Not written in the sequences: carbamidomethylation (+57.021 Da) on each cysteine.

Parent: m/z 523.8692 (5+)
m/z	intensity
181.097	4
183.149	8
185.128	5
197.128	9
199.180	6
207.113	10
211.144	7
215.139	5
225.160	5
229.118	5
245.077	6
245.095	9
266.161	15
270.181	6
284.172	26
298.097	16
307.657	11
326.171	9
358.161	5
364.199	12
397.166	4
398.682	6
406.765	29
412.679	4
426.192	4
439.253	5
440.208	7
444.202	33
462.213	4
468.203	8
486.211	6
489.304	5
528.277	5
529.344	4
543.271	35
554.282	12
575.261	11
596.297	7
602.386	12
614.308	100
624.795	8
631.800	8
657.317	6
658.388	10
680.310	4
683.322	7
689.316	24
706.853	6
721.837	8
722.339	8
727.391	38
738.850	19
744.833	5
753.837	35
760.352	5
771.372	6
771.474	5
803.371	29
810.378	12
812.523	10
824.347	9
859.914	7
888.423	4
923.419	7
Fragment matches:
y2+: 284.172
y3+: 444.202
y4+: 543.271
y5+: 614.308
y5++: 307.657
y6+: 727.391
y6++: 364.199
b3+: 270.181
b6++: 326.171
b16++: 888.423
y2-H2O+: 266.161
y3-H2O+: 426.192
internal-ELD: 358.161
internal-VCH: 397.166
internal-PVEL: 439.253
internal-AVCH: 468.203
internal-PVELD: 554.282
internal-PVELDE: 683.322
Top hit: AVVPM(+15.99)HTFGHPVELDELIAVCHK (confidence 0.90)
PTMs: oxidation on M5 | Chemical formula: C117H183N31O33S2 | Theoretical neutral mass: 2614.3036 Da | Bond coverage: 8 of 22 | Order taken from the database: A1-V3, P4-H6, T7-E16, H22-K23

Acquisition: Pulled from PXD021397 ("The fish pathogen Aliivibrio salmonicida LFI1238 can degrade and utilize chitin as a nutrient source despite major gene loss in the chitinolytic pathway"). Taxonomy: Aliivibrio salmonicida LFI1238. Sample details: strain: LFI1238; medium: minimal medium with 1% beta-chitin as sole carbon source; time: mid-exponential phase. Digest: trypsin. Instrument = Q Exactive; fragmentation = HCD.